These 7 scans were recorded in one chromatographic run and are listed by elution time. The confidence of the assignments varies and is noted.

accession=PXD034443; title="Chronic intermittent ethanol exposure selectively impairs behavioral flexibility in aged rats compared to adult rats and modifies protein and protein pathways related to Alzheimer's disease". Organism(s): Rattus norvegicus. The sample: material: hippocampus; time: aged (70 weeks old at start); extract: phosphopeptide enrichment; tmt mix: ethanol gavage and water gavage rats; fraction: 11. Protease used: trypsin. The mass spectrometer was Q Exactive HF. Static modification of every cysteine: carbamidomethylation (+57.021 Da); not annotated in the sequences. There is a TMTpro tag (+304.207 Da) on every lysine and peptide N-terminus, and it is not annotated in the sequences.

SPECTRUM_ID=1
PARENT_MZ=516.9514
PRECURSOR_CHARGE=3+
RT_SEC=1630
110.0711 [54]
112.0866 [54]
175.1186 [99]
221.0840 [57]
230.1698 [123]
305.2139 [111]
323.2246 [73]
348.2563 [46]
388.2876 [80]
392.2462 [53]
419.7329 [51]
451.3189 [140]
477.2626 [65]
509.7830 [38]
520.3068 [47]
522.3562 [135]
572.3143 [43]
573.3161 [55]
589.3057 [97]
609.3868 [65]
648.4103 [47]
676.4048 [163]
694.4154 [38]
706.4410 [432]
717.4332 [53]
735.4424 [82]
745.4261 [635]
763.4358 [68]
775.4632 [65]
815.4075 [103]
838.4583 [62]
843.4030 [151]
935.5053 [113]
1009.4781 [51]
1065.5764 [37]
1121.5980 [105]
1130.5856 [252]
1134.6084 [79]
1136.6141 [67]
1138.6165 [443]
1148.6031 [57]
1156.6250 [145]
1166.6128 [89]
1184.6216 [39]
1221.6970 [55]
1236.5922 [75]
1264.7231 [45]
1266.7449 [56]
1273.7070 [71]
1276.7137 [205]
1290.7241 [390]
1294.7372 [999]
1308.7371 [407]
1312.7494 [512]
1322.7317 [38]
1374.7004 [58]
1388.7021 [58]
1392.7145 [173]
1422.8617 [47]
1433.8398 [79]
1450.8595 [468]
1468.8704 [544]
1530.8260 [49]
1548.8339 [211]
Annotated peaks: imm(R-NH3) = 112.0866 | cleaved tag = 305.2139 | b1 = 392.2462 | y1 = 451.3189 | b2 = 520.3068 | y2 = 522.3562 | y3 = 609.3868 | a3 = 648.4103 | b3 = 676.4048 | y4 = 706.4410 | b4-H3PO4 = 745.4261 | y5-H3PO4 = 775.4632 | a4 = 815.4075 | b4 = 843.4030 | b6-H2O = 1009.4781 | prec = 1548.8339
Top candidate: SQRS[Phospho]PSAK
Posterior probability: 0.99
Formula: C50[13C]14H112N15[15N]4O22P
Protein's organism: Rattus norvegicus
Precursor neutral mass: 1547.832 Da

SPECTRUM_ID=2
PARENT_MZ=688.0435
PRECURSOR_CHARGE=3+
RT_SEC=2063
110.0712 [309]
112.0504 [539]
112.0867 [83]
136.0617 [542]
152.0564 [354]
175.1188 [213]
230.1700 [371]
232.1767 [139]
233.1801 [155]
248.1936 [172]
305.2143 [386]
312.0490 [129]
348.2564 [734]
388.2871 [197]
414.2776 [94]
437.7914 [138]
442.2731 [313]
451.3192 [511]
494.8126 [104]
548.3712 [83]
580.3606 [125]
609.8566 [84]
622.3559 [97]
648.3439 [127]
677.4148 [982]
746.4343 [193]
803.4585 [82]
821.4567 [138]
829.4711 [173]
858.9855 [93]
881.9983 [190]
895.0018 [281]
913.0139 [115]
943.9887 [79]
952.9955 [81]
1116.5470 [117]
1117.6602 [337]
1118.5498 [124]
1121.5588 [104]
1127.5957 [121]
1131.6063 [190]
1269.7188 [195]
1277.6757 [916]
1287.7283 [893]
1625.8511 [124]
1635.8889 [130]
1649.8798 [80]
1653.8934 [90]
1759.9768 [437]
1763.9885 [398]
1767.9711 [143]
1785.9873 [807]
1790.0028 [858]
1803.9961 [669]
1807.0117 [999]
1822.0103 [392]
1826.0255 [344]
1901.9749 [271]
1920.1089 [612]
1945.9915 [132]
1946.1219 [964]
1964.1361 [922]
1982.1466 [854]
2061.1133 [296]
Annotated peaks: imm(H) = 110.0712 | cleaved tag = 305.2143 | a1 = 414.2776 | b2^2+ = 437.7914 | b1 = 442.2731 | y1 = 451.3192 | b3^2+ = 494.8126 | y2 = 580.3606 | b5^2+ = 609.8566 | y3 = 677.4148 | y4-H3PO4 = 746.4343 | b4 = 1117.6602 | b6-H3PO4 = 1287.7283
Top candidate: HKNETS[Phospho]PEK
Posterior probability: 0.99
Formula: C68[13C]21H148N17[15N]6O29P
Precursor neutral mass: 2061.109 Da

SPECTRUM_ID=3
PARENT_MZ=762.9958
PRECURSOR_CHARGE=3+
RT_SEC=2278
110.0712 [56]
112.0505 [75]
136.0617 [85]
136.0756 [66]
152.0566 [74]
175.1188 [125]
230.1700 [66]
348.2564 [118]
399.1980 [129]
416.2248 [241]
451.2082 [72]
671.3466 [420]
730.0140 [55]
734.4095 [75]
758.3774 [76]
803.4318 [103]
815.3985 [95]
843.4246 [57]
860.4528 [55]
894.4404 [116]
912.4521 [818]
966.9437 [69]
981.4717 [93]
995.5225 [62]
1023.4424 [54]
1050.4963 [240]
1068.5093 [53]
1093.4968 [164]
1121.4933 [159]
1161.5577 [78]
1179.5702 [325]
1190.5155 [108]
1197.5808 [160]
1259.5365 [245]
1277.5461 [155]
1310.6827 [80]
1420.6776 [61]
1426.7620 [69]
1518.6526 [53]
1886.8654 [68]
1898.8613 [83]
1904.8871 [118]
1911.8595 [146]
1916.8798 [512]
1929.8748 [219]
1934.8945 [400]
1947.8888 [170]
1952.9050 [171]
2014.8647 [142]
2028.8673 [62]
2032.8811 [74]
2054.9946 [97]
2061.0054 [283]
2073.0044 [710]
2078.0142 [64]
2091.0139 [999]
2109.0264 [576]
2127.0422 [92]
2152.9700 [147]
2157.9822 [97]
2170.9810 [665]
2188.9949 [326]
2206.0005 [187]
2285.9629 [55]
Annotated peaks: imm(Y) = 136.0756 | y1 = 175.1188 | y4-NH3 = 399.1980 | y4 = 416.2248 | b5^2+ = 451.2082 | y7 = 671.3466 | b4 = 734.4095 | y8 = 758.3774 | b5-H3PO4 = 803.4318 | y9 = 815.3985 | b6-H3PO4 = 860.4528 | y10-H2O = 894.4404 | y10 = 912.4521 | y11-H3PO4 = 981.4717 | y12-H3PO4 = 1068.5093 | a7 = 1093.4968 | b7 = 1121.4933 | b8-H2O = 1190.5155 | b9-H3PO4 = 1277.5461 | b12-H3PO4 = 1518.6526 | b18-H3PO4 = 2014.8647
Top candidate: SGERS[Phospho]GYSS[Phospho]PGSPGTPGSR
Posterior probability: 0.80
Other possibilities: SGERS[Phospho]GYS[Phospho]SPGSPGTPGSR (0.15)
Precursor neutral mass: 2285.966 Da

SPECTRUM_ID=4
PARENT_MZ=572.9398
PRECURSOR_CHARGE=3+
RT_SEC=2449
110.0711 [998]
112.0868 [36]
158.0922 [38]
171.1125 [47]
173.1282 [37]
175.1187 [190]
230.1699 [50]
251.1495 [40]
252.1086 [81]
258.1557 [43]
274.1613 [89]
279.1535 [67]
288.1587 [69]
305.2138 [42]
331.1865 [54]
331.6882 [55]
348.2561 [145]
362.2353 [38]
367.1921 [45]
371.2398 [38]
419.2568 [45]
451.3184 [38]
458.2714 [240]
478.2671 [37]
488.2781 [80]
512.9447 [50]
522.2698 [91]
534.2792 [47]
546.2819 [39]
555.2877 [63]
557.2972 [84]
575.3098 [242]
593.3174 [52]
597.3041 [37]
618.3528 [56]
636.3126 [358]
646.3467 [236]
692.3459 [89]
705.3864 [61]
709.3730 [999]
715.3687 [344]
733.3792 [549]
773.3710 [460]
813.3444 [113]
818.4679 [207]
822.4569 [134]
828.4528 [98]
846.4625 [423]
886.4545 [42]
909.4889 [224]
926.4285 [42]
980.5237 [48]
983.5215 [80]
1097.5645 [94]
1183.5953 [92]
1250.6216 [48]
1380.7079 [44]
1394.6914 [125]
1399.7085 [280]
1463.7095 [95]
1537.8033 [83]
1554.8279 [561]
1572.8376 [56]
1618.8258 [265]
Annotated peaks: imm(H) = 110.0711 | imm(R-NH3) = 112.0868 | y1-NH3 = 158.0922 | y1 = 175.1187 | internal-LH = 251.1495 | internal-HN = 252.1086 | y2-CH4SO = 258.1557 | cleaved tag = 305.2138 | b1 = 362.2353 | y3-CH4SO = 371.2398 | b2 = 419.2568 | y4-CH4SO = 458.2714 | b3-H3PO4 = 488.2781 | y4 = 522.2698 | b4-H3PO4 = 575.3098 | y5 = 636.3126 | b5-H3PO4 = 646.3467 | y6-CH4SO = 709.3730 | b6-H3PO4 = 733.3792 | y6 = 773.3710 | b6-H2O = 813.3444 | y7-CH4SO = 822.4569 | b7-H3PO4 = 846.4625 | y7 = 886.4545 | y8-CH4SO = 909.4889 | b7-H2O = 926.4285 | y9-CH4SO = 980.5237 | b8-H3PO4 = 983.5215 | b9-H3PO4 = 1097.5645
Top candidate: GGS[Phospho]SASLHNSLM[Oxidation]R
Posterior probability: 0.70
Other possibilities: GGSS[Phospho]ASLHNSLM[Oxidation]R (0.30)
Protein's organism: Rattus norvegicus
Precursor neutral mass: 1715.798 Da

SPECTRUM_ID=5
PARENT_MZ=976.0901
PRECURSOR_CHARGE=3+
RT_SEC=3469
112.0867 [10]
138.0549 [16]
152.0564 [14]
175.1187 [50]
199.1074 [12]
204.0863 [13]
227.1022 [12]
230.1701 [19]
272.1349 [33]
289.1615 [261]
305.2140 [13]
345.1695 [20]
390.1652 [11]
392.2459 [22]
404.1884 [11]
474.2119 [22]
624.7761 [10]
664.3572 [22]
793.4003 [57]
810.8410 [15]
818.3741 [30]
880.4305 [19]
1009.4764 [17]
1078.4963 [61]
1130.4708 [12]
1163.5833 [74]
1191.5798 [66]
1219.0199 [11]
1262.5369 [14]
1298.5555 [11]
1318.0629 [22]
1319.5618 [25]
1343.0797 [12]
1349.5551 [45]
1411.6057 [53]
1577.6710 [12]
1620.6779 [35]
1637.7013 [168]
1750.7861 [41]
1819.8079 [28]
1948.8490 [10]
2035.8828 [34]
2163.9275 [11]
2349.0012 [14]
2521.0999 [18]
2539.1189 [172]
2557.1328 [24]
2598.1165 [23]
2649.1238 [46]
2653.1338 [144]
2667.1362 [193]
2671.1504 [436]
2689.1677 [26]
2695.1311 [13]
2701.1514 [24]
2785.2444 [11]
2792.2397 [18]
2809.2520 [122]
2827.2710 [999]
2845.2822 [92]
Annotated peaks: imm(R-NH3) = 112.0867 | y1 = 175.1187 | y2-NH3 = 272.1349 | y2 = 289.1615 | cleaved tag = 305.2140 | y5^2+ = 345.1695 | internal-PEY = 390.1652 | b1 = 392.2459 | y3 = 404.1884 | y7^2+ = 474.2119 | y10^2+ = 624.7761 | b4 = 664.3572 | b5 = 793.4003 | y13-NH3^2+ = 810.8410 | y6 = 818.3741 | b6 = 880.4305 | b7 = 1009.4764 | b8-H3PO4 = 1078.4963 | y9-NH3 = 1130.4708 | b9-H3PO4 = 1191.5798 | y21-H3PO4^2+ = 1219.0199 | b20^2+ = 1319.5618 | y11 = 1411.6057 | y13-NH3 = 1620.6779 | y13 = 1637.7013 | y14 = 1750.7861 | y15-H3PO4 = 1819.8079 | y16-H3PO4 = 1948.8490 | y17-H3PO4 = 2035.8828
Top candidate: SSGQESES[Phospho]IPEYTAEEEREDNR
Posterior probability: 0.99
Formula: C109[13C]7H182N31[15N]2O53P
Precursor neutral mass: 2925.248 Da

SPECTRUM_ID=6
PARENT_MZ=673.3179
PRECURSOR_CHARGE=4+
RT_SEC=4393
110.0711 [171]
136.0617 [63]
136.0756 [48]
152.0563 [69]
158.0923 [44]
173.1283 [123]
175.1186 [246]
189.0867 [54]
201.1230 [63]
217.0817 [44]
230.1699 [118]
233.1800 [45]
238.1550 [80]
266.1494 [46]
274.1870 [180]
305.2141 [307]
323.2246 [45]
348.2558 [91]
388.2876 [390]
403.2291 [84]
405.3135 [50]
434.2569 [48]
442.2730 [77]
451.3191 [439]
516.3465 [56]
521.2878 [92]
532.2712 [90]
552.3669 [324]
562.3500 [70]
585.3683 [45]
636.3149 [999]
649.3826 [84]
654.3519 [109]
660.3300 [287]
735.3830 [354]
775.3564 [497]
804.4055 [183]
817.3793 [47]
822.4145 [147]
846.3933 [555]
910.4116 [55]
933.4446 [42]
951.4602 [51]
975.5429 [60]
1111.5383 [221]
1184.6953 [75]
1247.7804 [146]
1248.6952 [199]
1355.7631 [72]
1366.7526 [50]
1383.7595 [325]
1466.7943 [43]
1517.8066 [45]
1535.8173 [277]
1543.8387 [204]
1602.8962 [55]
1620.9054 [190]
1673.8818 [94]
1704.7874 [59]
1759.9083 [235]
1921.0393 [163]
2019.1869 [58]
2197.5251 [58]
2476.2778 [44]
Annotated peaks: y1-NH3 = 158.0923 | y1 = 175.1186 | internal-SE-CO = 189.0867 | internal-SE = 217.0817 | y2 = 274.1870 | cleaved tag = 305.2141 | y3 = 403.2291 | b2 = 521.2878 | y4 = 532.2712 | internal-EK = 562.3500 | b3 = 636.3149 | internal-SEK = 649.3826 | y5 = 660.3300 | b4 = 735.3830 | y6 = 775.3564 | b5-H2O = 804.4055 | b5 = 822.4145 | y7 = 846.3933 | b6-H2O = 933.4446 | b6 = 951.4602 | a7 = 1355.7631 | b7 = 1383.7595 | b8-H3PO4 = 1466.7943
Top candidate: TDDVSEKT[Phospho]S[Phospho]LADQEEVR
Posterior probability: 0.99
Formula: C93[13C]14H180N24[15N]4O47P2
Precursor neutral mass: 2689.242 Da

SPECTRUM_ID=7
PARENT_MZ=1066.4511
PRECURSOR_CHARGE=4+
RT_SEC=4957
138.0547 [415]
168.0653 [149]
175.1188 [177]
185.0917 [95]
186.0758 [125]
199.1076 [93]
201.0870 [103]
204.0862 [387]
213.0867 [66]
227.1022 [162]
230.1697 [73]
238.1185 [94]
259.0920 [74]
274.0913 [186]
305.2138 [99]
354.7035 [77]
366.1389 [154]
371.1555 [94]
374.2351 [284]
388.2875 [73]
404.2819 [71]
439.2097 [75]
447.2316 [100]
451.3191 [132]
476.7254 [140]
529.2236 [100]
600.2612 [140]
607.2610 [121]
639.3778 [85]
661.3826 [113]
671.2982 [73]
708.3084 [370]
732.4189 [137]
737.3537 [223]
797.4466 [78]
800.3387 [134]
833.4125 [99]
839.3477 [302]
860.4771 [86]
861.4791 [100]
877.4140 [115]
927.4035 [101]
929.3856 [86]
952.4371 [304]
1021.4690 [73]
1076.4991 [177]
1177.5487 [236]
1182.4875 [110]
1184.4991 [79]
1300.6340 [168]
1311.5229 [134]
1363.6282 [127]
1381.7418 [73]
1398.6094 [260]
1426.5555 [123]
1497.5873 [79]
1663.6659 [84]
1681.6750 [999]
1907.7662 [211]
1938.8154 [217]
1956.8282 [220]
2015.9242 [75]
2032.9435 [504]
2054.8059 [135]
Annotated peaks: y1 = 175.1188 | internal-SP = 185.0917 | internal-PT = 199.1076 | internal-EA = 201.0870 | internal-EP = 227.1022 | internal-EE = 259.0920 | cleaved tag = 305.2138 | internal-PSAD = 371.1555 | y4 = 447.2316 | internal-PTGSGE = 529.2236 | y5 = 607.2610 | b4-H3PO4 = 639.3778 | y6 = 708.3084 | b4 = 737.3537 | b6-H3PO4 = 797.4466 | y7 = 839.3477 | b6-H2O = 877.4140 | b7 = 952.4371 | b8-H2O = 1021.4690 | y10 = 1182.4875 | b11-H3PO4 = 1300.6340 | y11 = 1311.5229 | b11 = 1398.6094 | y12 = 1426.5555 | y13 = 1497.5873 | y15-H2O = 1663.6659 | y15 = 1681.6750 | y17 = 1907.7662
Top candidate: S[Phospho]PPASAGSTEEPTGSGEAAEASPEPSADEDDLMTCSNAR
Posterior probability: 0.90
Formula: C161[13C]7H266N45[15N]2O76PS2
Protein's organism: Rattus norvegicus
Precursor neutral mass: 4261.775 Da